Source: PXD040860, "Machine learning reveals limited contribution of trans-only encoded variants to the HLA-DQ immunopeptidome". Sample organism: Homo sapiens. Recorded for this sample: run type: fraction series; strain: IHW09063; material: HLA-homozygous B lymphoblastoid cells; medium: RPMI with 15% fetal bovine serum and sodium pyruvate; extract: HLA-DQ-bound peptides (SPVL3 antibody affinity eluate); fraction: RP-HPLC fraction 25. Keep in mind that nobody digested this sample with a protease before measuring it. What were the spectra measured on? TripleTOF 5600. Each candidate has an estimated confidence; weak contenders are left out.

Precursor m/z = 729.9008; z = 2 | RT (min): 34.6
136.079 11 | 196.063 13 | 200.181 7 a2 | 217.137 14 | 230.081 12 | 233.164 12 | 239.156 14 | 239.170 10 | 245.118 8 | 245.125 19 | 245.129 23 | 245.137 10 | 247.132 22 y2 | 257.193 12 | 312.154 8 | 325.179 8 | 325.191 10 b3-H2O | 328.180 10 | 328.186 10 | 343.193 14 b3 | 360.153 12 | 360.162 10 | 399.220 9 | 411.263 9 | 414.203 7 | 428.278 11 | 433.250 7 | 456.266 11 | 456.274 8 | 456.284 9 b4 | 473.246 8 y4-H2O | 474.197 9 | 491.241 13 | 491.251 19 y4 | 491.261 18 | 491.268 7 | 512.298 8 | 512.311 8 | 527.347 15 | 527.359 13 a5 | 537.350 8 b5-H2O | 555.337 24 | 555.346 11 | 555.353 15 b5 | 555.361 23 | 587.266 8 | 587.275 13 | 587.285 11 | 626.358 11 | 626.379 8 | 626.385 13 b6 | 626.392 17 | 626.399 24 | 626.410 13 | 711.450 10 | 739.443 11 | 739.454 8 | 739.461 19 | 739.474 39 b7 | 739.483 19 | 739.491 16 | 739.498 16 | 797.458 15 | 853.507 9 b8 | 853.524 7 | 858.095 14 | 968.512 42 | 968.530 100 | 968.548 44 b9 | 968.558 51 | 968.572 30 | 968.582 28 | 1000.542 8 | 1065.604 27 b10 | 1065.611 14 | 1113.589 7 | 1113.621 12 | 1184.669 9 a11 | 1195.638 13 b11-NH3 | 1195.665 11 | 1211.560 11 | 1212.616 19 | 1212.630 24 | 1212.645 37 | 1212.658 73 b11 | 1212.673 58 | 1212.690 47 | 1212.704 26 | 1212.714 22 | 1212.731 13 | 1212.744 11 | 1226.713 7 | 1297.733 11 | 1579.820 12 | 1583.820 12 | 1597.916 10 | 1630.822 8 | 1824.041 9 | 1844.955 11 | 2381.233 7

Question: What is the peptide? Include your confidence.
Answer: KVDIVAINDPFID
Match confidence: 99%
Also possible: n/a